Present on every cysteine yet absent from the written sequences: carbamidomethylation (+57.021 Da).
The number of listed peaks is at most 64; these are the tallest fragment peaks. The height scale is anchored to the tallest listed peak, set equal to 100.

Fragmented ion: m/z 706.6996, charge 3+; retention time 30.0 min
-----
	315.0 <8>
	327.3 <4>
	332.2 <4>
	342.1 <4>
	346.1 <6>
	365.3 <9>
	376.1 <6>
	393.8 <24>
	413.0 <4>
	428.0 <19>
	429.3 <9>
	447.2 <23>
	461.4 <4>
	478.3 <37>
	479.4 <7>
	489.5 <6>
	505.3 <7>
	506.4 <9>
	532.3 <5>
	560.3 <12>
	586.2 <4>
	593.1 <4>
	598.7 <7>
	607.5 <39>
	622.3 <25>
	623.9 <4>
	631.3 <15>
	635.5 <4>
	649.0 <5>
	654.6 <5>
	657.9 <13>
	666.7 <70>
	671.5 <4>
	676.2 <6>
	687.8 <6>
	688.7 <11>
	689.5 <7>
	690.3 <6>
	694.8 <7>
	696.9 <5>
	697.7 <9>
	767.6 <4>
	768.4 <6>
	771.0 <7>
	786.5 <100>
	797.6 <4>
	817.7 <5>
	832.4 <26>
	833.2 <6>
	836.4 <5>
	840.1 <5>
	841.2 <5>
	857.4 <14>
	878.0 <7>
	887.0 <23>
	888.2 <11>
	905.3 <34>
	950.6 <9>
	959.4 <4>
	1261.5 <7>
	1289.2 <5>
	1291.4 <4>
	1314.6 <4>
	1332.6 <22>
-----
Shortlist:
1. TVYVNGSAIPTSAAPEITNGR - 0.99
Modifications: none
Monoisotopic mass: 2117.0753 Da
Error: +0.8 ppm
Share of listed intensity explained: 59%
Backbone bonds with an ion: 7 of 20
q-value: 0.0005
Protein: Copper amine oxidase-like N-terminal domain-containing protein (CLNEO_01590, A0A136WHZ4)
Species: Anaerotignum neopropionicum
Interpreted peaks:
-----
	315.0 <8> = ?
	327.3 <4> = ?
	332.2 <4> = ?
	342.1 <4> = ?
	346.1 <6> = ?
	365.3 <9> = ?
	376.1 <6> = ?
	393.8 <24> = y7++
	413.0 <4> = ?
	428.0 <19> = ?
	429.3 <9> = y8++ or y4-H2O+
	447.2 <23> = y4+
	461.4 <4> = ?
	478.3 <37> = ?
	479.4 <7> = ?
	489.5 <6> = ?
	505.3 <7> = ?
	506.4 <9> = ?
	532.3 <5> = ?
	560.3 <12> = y5+
	586.2 <4> = ?
	593.1 <4> = ?
	598.7 <7> = ?
	607.5 <39> = y12++
	622.3 <25> = b13-H2O++
	623.9 <4> = ?
	631.3 <15> = b13++
	635.5 <4> = ?
	649.0 <5> = ?
	654.6 <5> = ?
	657.9 <13> = b14-H2O++
	666.7 <70> = b14++
	671.5 <4> = ?
	676.2 <6> = ?
	687.8 <6> = ?
	688.7 <11> = ?
	689.5 <7> = ?
	690.3 <6> = ?
	694.8 <7> = ?
	696.9 <5> = ?
	697.7 <9> = ?
	767.6 <4> = ?
	768.4 <6> = y7-H2O+
	771.0 <7> = ?
	786.5 <100> = y7+
	797.6 <4> = ?
	817.7 <5> = ?
	832.4 <26> = ?
	833.2 <6> = ?
	836.4 <5> = b17++
	840.1 <5> = ?
	841.2 <5> = ?
	857.4 <14> = y8+
	878.0 <7> = ?
	887.0 <23> = b18++
	888.2 <11> = ?
	905.3 <34> = b9+
	950.6 <9> = y19-H2O++
	959.4 <4> = y19++
	1261.5 <7> = b13+
	1289.2 <5> = ?
	1291.4 <4> = ?
	1314.6 <4> = b14-H2O+
	1332.6 <22> = b14+
-----

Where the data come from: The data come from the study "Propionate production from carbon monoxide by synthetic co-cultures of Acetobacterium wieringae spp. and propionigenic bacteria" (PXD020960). Organisms in this study: Acetobacterium wieringae and Anaerotignum neopropionicum DSM 3847. Recorded for this sample: strain: Acetobacterium wieringae strain JM + Anaerotignum neopropionicum DSM 3847; material: cell pellet; treatment: carbon monoxide with 20 mM acetate; medium: basal medium with 1 mM formate, 0.1 g/L yeast extract, 20 mM acetate, CO/N2/CO2 (50:30:20) headspace; time: day 15; extract: SDS lysate, in-gel trypsin digest; fraction: gel slice 3. The peptides result from digestion with trypsin. The peptide ions were fragmented by CID; the mass spectrometer was LTQ Orbitrap. Fragments were measured at unit resolution, so match them within 0.5 m/z.